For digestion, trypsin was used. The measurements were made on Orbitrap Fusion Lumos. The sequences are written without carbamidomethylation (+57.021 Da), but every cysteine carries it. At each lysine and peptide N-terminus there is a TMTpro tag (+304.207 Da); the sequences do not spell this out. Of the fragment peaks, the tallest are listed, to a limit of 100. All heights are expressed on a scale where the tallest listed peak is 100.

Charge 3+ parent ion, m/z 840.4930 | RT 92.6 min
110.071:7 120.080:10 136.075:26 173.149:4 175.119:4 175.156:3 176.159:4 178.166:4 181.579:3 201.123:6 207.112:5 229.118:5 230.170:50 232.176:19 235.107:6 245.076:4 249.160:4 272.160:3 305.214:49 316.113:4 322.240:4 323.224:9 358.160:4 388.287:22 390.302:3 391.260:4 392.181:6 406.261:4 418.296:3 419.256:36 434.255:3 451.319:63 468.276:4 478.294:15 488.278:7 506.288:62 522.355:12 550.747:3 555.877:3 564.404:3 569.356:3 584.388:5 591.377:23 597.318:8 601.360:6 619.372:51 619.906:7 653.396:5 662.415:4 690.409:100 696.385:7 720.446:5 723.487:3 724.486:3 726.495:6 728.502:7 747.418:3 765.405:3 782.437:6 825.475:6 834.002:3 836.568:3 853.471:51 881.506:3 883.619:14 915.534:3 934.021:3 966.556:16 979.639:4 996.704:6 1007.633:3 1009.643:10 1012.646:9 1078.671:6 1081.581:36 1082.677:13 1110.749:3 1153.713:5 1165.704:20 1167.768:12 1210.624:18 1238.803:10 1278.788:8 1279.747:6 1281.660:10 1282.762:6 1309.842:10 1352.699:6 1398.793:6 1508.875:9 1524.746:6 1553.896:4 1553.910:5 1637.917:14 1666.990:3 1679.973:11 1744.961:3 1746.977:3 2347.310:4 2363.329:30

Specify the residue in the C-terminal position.
Lysine, K.

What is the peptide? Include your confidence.
NSIAYLDEAAGNLKK 99%

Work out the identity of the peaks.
{"451.319": "y1", "883.619": "y2", "996.704": "y3", "1110.749": "y4", "555.877": "y4++", "1167.768": "y5", "584.388": "y5++", "1238.803": "y6", "619.906": "y6++", "1309.842": "y7", "1553.910": "y9", "1666.990": "y10", "834.002": "y10++", "915.534": "y11++", "419.256": "b1", "506.288": "b2", "619.372": "b3", "690.409": "b4", "853.471": "b5", "966.556": "b6", "1081.581": "b7", "1210.624": "b8", "1281.660": "b9", "1352.699": "b10", "488.278": "b2-H2O", "601.360": "b3-H2O", "391.260": "a1", "478.294": "a2", "591.377": "a3", "662.415": "a4", "825.475": "a5", "201.123": "int. SI", "207.112": "int. AY-CO", "229.118": "int. LD", "235.107": "int. AY", "245.076": "int. DE", "272.160": "int. SIA", "316.113": "int. DEA", "358.160": "int. LDE", "392.181": "int. YLD", "136.075": "immonium Y", "305.214": "cleaved tag"}

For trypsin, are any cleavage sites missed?
1 missed: after K14.